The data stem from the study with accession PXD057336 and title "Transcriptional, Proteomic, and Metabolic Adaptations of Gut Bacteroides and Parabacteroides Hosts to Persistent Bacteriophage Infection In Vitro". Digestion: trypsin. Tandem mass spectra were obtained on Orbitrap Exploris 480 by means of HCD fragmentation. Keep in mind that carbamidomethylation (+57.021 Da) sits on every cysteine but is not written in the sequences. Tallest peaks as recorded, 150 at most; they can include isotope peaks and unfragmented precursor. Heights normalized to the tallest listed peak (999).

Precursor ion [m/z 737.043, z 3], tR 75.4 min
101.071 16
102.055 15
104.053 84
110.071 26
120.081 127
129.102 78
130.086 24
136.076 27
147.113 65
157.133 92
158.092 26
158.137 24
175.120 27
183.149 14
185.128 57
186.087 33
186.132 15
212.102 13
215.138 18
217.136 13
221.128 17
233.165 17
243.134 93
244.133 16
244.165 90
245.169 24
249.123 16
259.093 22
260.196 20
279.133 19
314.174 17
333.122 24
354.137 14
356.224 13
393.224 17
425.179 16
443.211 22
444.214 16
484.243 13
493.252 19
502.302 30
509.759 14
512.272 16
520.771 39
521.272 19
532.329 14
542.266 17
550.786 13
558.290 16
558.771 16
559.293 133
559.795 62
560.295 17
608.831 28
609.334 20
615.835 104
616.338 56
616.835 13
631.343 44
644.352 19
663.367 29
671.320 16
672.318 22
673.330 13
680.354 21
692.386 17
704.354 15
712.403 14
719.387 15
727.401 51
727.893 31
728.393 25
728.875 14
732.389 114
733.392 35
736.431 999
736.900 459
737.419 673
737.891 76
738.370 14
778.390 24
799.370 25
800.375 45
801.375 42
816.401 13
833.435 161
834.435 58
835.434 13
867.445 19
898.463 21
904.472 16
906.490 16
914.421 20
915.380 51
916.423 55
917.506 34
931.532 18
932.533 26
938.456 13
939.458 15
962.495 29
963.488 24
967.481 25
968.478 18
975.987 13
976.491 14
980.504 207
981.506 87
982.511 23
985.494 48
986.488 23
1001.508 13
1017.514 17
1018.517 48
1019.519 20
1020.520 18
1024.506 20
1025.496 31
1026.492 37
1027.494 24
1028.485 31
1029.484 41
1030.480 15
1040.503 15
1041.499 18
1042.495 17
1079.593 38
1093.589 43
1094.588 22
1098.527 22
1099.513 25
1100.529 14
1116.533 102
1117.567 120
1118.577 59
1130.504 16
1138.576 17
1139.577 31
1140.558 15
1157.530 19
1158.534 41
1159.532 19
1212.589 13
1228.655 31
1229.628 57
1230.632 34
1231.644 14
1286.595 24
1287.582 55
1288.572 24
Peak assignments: 147.113 [y1 +K], 260.196 [y2 +L], 502.302 [y4 +NQ], 631.343 [y5 +E], 732.389 [y6 +T], 833.435 [y7 +T], 980.504 [y8 +F], 1093.589 [y9 +I], 712.403 [b6], 898.463 [b8 +AD], 985.494 [b9 +S], 493.252 [b9++], 1116.533 [b10 +M], 558.771 [b10++], 1229.628 [b11 +I], 129.102 [y1-H2O], 130.086 [y1-NH3], 816.401 [y7-NH3], 962.495 [y8-H2O], 967.481 [b9-H2O], 484.243 [b9-H2O++], 1098.527 [b10-H2O], 1099.513 [b10-NH3], 1212.589 [b11-NH3], 101.071 [immonium Q], 102.055 [immonium E], 104.053 [immonium M], 120.081 [immonium F], 733.392 [y6 isotope], 834.435 [y7 isotope], 835.434 [y7 2nd isotope], 968.478 [b9-H2O isotope], 981.506 [y8 isotope], 982.511 [y8 2nd isotope], 1094.588 [y9 isotope], 1230.632 [b11 isotope], 1231.644 [b11 2nd isotope]
Candidates:
1) IDKLNQADSMIFTTENQLK | firm, 99%
Calculated monoisotopic mass: 2208.1096 Da | Explained intensity: 25% | Bonds covered: 11 of 18 | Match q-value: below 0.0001